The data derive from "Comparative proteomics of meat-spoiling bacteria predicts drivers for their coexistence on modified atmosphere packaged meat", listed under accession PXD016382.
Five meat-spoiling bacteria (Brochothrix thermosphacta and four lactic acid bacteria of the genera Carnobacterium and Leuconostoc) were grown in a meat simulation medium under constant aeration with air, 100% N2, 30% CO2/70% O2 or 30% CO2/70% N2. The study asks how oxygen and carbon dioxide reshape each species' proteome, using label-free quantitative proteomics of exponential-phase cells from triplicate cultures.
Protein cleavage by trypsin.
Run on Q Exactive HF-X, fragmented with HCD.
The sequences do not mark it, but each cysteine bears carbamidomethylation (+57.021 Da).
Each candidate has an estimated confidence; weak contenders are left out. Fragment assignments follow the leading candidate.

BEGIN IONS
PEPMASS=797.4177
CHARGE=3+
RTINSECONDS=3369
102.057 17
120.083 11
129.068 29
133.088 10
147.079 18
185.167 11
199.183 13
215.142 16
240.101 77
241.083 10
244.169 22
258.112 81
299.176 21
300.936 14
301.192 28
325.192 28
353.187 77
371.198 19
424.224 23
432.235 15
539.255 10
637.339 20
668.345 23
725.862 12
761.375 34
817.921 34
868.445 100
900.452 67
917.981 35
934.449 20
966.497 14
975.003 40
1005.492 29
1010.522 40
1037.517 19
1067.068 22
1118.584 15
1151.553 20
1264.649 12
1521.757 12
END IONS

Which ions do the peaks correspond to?
102.057: a1, 215.142: internal TL, 240.101: b2-H2O, 241.083: b2-NH3, 244.169: y2, 258.112: b2, 299.176: internal LAN, 301.192: y3, 353.187: b3-H2O, 371.198: b3, 424.224: b4-H2O, 432.235: y4, 539.255: b5-NH3, 637.339: b6-H2O, 668.345: y12(2+), 725.862: y13(2+), 761.375: y14(2+), 817.921: y15(2+), 868.445: y16(2+), 900.452: y8, 917.981: y17(2+), 966.497: y18-NH3(2+), 975.003: y18(2+), 1010.522: y19(2+), 1037.517: y9, 1067.068: y20(2+), 1151.553: y10, 1264.649: y11, 1521.757: y14

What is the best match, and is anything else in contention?
1) EQLANVTLADALNHPNWAMGPK, probability 99%

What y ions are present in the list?
y2, y3, y4, y8, y9, y10, y11, y12, y13, y14, y15, y16, y17, y18, y19 and y20.